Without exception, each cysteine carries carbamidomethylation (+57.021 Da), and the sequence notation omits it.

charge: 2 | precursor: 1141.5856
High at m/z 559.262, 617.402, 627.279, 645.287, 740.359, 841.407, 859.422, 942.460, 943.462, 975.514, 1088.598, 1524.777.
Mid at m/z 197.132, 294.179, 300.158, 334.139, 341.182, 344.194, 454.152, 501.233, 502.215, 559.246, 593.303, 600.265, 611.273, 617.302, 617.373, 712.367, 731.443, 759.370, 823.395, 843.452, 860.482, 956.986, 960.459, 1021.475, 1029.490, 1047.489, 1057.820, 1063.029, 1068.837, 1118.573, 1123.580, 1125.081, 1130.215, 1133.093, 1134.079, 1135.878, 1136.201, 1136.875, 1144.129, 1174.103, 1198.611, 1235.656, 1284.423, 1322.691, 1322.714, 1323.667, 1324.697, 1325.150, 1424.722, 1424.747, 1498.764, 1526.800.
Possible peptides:
1. (pyro)-QFLEGSITTSFLDENPLLFK [0.50]
2. (pyro)-QFLEGSITTSFLDENPILFK [0.50]
Mass alone cannot separate the I and L versions.
Measured neutral mass: 2281.157 Da
Peaks accounted for (top candidate):
294.179 y2
344.194 a3
501.233 b4
617.402 y5
627.279 b6-H2O
645.287 b6
712.367 y12++
731.443 y6
740.359 b7-H2O
841.407 b8-H2O
843.452 y7-NH3
859.422 b8
860.482 y7
942.460 b9-H2O
943.462 b9-H2O isotope
960.459 b9
975.514 y8
1029.490 b10-H2O
1047.489 b10
1088.598 y9
1235.656 y10
1322.691 y11
1524.777 y13

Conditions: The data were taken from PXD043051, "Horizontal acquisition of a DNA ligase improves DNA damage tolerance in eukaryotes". Organism: Adineta vaga. Sample conditions: material: whole animal soluble protein extract. Protease: trypsin. For these measurements the instrument was timsTOF Pro.